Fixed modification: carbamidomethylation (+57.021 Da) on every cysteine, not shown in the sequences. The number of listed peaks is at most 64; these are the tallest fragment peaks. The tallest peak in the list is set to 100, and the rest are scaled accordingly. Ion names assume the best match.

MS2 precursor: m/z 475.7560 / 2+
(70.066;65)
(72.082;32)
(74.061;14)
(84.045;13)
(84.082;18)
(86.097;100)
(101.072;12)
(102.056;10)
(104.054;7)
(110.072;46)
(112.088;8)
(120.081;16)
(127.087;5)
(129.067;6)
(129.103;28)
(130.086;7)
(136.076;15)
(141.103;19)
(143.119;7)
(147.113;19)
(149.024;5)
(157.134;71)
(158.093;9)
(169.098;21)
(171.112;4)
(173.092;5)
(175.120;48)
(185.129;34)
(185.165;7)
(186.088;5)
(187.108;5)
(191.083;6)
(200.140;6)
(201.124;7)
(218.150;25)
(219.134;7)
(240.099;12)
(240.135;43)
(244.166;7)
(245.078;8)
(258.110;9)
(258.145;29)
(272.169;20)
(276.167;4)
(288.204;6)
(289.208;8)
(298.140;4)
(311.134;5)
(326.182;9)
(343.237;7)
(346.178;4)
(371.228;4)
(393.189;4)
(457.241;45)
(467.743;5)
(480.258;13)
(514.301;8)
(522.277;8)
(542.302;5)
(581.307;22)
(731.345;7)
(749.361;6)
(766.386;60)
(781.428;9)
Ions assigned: imm(T) 74.061, imm(Q-NH3) 84.045, imm(L/I) 86.097, imm(Q) 101.072, imm(R-NH3) 112.088, imm(F) 120.081, a2 157.134, y1-NH3 158.093, y1 175.120, b2 185.129, y2 276.167, y6-H2O(2+) 346.178, y4 480.258, y5 581.307, y7-NH3 749.361, y7 766.386
Candidate: ALGQTGFTR
Match probability: 0.99
Other contenders: none close
Modified residues: none
Molecular formula: C41H67N13O13
Theoretical neutral mass: 949.4981 Da
Error: -0.7 ppm
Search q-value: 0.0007

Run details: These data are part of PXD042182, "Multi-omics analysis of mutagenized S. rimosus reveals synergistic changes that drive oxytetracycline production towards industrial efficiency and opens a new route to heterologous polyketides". Species sampled: Streptomyces rimosus subsp. rimosus. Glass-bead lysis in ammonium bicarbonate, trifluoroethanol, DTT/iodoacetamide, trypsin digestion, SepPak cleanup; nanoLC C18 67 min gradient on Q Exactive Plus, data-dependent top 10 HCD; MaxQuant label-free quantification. Proteins were subjected to digestion with trypsin. Fragments with a clear isotope pattern were recalculated as singly charged ions.